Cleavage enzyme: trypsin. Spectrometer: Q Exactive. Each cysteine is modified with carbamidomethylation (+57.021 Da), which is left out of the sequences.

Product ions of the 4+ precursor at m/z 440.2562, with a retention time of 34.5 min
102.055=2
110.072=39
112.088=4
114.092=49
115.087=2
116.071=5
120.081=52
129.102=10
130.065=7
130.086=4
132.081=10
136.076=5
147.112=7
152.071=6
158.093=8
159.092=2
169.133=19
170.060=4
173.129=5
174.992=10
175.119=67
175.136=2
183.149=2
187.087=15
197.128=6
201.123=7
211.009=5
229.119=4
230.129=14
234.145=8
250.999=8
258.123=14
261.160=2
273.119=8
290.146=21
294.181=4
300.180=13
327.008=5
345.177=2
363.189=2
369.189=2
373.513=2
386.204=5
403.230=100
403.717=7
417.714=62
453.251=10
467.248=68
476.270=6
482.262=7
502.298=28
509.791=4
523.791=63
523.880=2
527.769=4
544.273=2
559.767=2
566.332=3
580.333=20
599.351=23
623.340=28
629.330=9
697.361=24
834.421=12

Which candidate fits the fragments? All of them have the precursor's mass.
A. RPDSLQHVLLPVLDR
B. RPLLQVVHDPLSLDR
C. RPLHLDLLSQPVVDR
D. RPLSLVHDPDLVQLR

A - RPDSLQHVLLPVLDR. b and y ions with a match: 13 for A, 3 for B, 2 for C and 1 for D.

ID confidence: high, 99%
Matched peaks: immonium H at 110.07, immonium R-NH3 at 112.09, y1-NH3 at 158.09, internal PV-CO at 169.13, internal SL-CO at 173.13, y1 at 175.12, internal PV at 197.13, internal SL at 201.12, internal LD at 229.12, y2-NH3 at 273.12, y2 at 290.15, y5(2+) at 300.18, b3 at 369.19, y3-NH3 at 386.20, y3 at 403.23, b7(2+) at 417.71, b8(2+) at 467.25, y4 at 502.30, b9(2+) at 523.79, b10(2+) at 580.33, y5 at 599.35, b6 at 697.36, b7 at 834.42